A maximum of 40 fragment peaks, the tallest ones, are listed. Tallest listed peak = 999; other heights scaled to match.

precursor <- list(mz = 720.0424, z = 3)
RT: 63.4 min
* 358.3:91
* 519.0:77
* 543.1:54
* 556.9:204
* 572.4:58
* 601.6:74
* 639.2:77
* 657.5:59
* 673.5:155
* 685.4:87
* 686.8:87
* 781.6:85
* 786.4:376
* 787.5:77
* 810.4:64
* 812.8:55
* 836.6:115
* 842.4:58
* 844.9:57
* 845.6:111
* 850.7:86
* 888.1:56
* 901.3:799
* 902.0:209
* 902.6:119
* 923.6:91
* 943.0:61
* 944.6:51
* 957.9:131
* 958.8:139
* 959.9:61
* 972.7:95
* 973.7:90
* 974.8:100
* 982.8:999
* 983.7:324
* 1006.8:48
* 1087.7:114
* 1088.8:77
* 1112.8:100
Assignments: 358.3 b3, 657.5 y11^2, 673.5 y5, 686.8 b13^2, 786.4 y14^2 or y6, 845.6 b8, 850.7 y15^2, 901.3 y16^2, 972.7 y8, 982.8 y17^2, 1006.8 b18^2, 1087.7 y9, 1088.8 y9+i
Best candidate: GHYTEGAELIDSVLD[Carbamidomethyl]VVRK - 0.70 or another sequence or form - 0.30
Precursor neutral mass: 2157.105 Da

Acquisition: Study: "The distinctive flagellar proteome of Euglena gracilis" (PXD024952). The sample was taken from Euglena gracilis. Flagella released by ethanol treatment and collected by differential centrifugation; pellicle isolated by sonication and sucrose gradient; whole cell lysate by sonication. Short in-gel SDS-PAGE with tryptic digest; nano LC-MS/MS on Orbitrap Velos Pro. Recorded for this sample: strain: Z1; medium: Hutner's medium; material: flagellar fraction. enzyme=trypsin. Fragmentation by CID; spectra measured on LTQ Orbitrap Velos. The fragment scans are low resolution (about ±0.5 m/z).